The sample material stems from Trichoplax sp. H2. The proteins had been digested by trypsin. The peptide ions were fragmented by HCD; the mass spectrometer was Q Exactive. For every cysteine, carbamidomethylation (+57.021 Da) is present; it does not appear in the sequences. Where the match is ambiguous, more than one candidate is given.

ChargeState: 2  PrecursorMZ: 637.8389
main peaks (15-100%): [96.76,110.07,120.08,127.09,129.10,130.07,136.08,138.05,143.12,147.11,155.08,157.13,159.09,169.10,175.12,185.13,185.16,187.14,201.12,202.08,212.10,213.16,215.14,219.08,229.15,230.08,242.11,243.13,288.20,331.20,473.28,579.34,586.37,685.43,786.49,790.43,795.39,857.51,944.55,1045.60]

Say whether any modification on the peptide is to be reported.
None to report.

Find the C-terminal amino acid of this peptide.
Arginine [R].

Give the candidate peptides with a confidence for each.
NDTSATVLANLR - 0.99

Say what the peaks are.
y1+ 175.12 | y2+ 288.20 | y4+ 473.28 | y5+ 586.37 | y6+ 685.43 | y7+ 786.49 | y8+ 857.51 | y9+ 944.55 | y10+ 1045.60 | b2+ 230.08 | a2+ 202.08

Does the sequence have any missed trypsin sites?
No.

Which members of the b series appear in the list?
b2.

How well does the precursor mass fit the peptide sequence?
The theoretical value, m/z 637.8386, yields a relative error of +0.5 ppm.

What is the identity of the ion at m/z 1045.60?
At m/z 1045.60 the ion is y10+, which denotes the last 10 residues (TSATVLANLR), charge 1+.